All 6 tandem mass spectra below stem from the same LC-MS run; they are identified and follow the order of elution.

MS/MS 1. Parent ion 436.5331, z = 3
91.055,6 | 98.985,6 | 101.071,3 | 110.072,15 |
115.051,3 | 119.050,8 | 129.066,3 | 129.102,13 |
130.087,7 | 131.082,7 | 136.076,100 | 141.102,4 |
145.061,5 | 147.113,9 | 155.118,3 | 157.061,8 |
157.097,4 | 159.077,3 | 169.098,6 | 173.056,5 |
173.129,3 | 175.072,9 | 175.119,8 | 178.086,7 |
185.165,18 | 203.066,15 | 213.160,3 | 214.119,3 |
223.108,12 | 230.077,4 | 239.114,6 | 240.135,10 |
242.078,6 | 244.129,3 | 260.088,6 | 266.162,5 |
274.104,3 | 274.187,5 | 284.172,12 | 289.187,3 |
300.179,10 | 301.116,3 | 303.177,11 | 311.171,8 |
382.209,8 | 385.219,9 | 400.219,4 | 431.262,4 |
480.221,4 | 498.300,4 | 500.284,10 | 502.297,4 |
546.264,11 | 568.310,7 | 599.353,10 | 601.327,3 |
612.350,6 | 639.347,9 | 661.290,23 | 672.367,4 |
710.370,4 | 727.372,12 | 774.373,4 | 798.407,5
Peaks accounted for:
136.076: imm. Y
110.072: imm. H
129.102: y1-H2O
727.372: y6
284.172: y2
223.108: a2
147.113: y1
385.219: y3
130.087: y1-NH3
242.078: SDG-H2O internal
260.088: SDG internal
612.350: y5
798.407: y7
266.162: y2-H2O
498.300: y4
301.116: AN[+0.9840]N internal
274.104: SAN[+0.9840] internal
Interpretation: YSDGSAN[+0.9840]NLTHK (highly likely, 90%); YSDGSANN[+0.9840]LTHK (less likely, 5%)
These differ only in where the modification sits.
Modifications: deamidation on N7 | Intensity explained: 43% | Bonds covered: 7 of 11

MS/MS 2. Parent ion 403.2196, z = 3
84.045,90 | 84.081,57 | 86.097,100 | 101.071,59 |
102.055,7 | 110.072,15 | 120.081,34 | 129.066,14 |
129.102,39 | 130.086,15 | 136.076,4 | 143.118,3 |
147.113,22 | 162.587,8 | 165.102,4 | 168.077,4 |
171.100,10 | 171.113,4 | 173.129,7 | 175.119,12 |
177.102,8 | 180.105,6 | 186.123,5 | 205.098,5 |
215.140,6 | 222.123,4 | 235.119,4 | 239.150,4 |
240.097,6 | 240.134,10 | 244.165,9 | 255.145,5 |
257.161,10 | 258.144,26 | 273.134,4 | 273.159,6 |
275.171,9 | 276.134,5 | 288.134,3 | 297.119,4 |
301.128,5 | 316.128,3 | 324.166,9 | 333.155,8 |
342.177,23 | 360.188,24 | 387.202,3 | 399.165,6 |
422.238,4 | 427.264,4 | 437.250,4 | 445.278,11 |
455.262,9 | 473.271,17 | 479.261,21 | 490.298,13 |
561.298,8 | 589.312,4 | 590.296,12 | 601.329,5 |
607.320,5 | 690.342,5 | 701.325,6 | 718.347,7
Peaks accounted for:
86.097: imm. L/I
84.045: imm. Q-NH3
101.071: imm. Q
84.081: imm. K-NH3
129.102: y1-H2O
120.081: imm. F
258.144: y2-NH3
360.188: b4
342.177: b4-H2O
147.113: y1
479.261: y4
473.271: b5
130.086: y1-NH3
590.296: y5-NH3
445.278: a5
257.161: y2-H2O
240.134: y4²⁺
455.262: b5-H2O
275.171: y2
177.102: GF-CO internal
333.155: QGF internal
718.347: y6-NH3
276.134: FQ internal
607.320: y5
255.145: b3-H2O
205.098: GF internal
601.329: b6
186.123: b2
422.238: y3
Interpretation: KGSSLQQGFQK (almost certain, 99%)
Modifications: none | Intensity explained: 75% | Bonds covered: 8 of 10

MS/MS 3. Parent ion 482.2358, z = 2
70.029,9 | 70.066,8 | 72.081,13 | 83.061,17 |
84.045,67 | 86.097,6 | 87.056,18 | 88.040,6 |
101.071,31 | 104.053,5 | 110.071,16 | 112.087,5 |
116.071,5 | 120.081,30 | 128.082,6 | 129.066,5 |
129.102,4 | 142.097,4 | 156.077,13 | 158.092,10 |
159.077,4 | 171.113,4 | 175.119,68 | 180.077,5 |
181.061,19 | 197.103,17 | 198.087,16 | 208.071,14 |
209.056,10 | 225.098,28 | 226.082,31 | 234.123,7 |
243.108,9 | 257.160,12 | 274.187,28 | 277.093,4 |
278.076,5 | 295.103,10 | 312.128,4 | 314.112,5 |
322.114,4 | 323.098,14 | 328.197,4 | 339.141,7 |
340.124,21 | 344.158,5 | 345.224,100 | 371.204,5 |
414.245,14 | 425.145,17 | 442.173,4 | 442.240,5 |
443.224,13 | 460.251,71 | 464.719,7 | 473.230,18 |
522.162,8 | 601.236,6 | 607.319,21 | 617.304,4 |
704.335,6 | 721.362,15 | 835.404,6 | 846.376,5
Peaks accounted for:
345.224: y3
460.251: y4
175.119: y1
84.045: imm. Q-NH3
226.082: b2-NH3
101.071: a1
120.081: imm. F
225.098: b2-H2O
274.187: y2
607.319: y5
340.124: b3-NH3
473.230: p-H2O²⁺
87.056: imm. N
721.362: y6
72.081: imm. V
443.224: y4-NH3
257.160: y2-NH3
158.092: y1-NH3
243.108: b2
339.141: b3-H2O
835.404: y7
601.236: b5-H2O
704.335: y6-NH3
112.087: imm. R-NH3
442.240: y4-H2O
328.197: y3-NH3
171.113: AV internal
Interpretation: QNNFN[+0.9840]AVR (almost certain, 99%)
Modifications: deamidation on N5 | Intensity explained: 67% | Bonds covered: 7 of 7

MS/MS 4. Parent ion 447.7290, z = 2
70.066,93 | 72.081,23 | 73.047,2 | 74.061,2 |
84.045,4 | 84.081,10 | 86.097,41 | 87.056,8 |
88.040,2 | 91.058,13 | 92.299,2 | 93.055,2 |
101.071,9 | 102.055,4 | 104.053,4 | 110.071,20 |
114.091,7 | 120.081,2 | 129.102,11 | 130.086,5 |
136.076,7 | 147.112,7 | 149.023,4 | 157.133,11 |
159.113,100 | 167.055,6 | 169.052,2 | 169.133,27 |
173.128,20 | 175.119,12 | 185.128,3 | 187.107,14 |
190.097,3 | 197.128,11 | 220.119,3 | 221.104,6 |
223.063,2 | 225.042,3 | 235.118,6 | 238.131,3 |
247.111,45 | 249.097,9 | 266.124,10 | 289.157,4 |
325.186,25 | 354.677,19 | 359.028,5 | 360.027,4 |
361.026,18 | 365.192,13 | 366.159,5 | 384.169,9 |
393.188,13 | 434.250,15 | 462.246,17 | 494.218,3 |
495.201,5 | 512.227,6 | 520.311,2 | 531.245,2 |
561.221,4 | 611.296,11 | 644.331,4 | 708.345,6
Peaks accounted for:
159.113: a2
70.066: imm. P
247.111: y2
169.133: VP-CO internal
325.186: PVQ internal
72.081: imm. V
110.071: imm. H
354.677: y6²⁺
462.246: PVQH internal
187.107: b2
365.192: VQH internal
611.296: y5
197.128: VP internal
266.124: QH internal
384.169: y3
101.071: imm. Q
235.118: HP internal
708.345: y6
512.227: y4
495.201: y4-NH3
366.159: y3-H2O
84.045: imm. Q-NH3
104.053: imm. M
238.131: QH-CO internal
494.218: y4-H2O
Interpretation: SVPVQHPM (almost certain, 99%)
Modifications: none | Intensity explained: 63% | Bonds covered: 5 of 7 | Specificity: one end was not made by the enzyme

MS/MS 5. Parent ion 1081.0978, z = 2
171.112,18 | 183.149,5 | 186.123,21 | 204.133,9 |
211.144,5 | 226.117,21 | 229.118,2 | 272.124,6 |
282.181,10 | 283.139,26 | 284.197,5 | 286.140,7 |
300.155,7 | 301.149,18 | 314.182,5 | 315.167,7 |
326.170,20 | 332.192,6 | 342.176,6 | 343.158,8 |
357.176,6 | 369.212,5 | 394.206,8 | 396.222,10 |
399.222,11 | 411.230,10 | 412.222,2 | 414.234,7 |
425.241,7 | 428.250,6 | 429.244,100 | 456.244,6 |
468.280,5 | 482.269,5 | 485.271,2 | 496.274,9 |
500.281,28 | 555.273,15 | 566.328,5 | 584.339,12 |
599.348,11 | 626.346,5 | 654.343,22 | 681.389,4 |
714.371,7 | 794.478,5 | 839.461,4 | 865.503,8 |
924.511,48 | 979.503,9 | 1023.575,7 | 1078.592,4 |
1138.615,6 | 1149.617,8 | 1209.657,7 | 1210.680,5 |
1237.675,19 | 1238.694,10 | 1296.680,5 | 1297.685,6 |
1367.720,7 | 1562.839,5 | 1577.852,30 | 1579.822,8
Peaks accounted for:
429.244: y4
924.511: y9
1577.852: y16
500.281: y5
283.139: PQG internal
186.123: y2-H2O
226.117: PQ internal
326.170: EVP internal
1237.675: b13
301.149: DGK internal
171.112: b2
555.273: PLASGE internal
584.339: b6
599.348: y6
399.222: b4
396.222: VAPQ internal
282.181: PLA internal
496.274: b11-H2O²⁺
204.133: y2
865.503: b9
714.371: y7
425.241: VPLD internal
1023.575: y10
1367.720: y14
1209.657: y12
315.167: y3-NH3
414.234: LDGK internal
286.140: LDG internal
300.155: ALD internal
332.192: y3
456.244: b5
428.250: a5
357.176: ALDG internal
1297.685: y13 13C
1138.615: b12
1296.680: y13
183.149: PL-CO internal
369.212: PLAS internal
314.182: y3-H2O
211.144: PL internal
794.478: b8
1562.839: b16
284.197: b3
566.328: b6-H2O
681.389: b7
229.118: LD internal
412.222: y4-NH3
Interpretation: VALDGKPLASGEVPLDVAPQGK (almost certain, 99%)
Modifications: none | Intensity explained: 82% | Bonds covered: 17 of 21 | Specificity: one end was not made by the enzyme

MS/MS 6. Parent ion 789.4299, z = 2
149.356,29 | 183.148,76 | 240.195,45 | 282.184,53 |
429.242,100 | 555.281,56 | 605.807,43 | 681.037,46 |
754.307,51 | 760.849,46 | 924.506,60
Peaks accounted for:
429.242: y4
183.148: a2
924.506: y9
555.281: b6
282.184: b3
Interpretation: PLASGEVPLDVAPQGK (highly likely, 85%)
Modifications: none | Intensity explained: 57% | Bonds covered: 4 of 15

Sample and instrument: Three runs acquired in data-dependent mode are present. Protease used: trypsin. MS/MS fragmentation: HCD.